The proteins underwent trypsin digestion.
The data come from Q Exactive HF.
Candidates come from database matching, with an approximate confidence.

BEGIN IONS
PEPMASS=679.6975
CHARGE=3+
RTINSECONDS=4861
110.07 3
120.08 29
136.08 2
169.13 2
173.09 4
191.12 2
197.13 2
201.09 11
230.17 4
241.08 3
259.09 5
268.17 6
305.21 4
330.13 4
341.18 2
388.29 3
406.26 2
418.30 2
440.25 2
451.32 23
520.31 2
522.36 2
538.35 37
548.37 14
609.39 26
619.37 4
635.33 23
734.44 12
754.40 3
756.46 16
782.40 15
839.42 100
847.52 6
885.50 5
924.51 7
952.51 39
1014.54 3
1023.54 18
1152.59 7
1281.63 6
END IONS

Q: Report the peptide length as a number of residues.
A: 13 residues long.

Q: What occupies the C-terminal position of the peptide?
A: Lysine, symbol K.

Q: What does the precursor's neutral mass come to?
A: A neutral mass of 2036.071 Da follows from (m/z − 1.00728) × 3.

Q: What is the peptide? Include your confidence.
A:
1. (+304.21)-TNDFGLAEEFASK(+304.21), probability 0.99

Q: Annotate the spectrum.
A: {"120.08": "immonium F", "173.09": "internal-AE-CO", "201.09": "internal-AE", "241.08": "internal-EE-H2O", "259.09": "internal-EE", "305.21": "tag ion", "330.13": "internal-AEE", "406.26": "b1", "451.32": "y1", "520.31": "b2", "538.35": "y2", "609.39": "y3", "635.33": "b3", "754.40": "a4", "756.46": "y4", "782.40": "b4", "839.42": "b5", "885.50": "y5", "924.51": "a6", "952.51": "b6", "1014.54": "y6", "1023.54": "b7", "1152.59": "b8", "1281.63": "b9"}

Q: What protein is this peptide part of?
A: Protein TANC1 (Tanc1, Q6F6B3), residues 1339 to 1351.

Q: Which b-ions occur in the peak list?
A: b1, b2, b3, b4, b5, b6, b7, b8 and b9.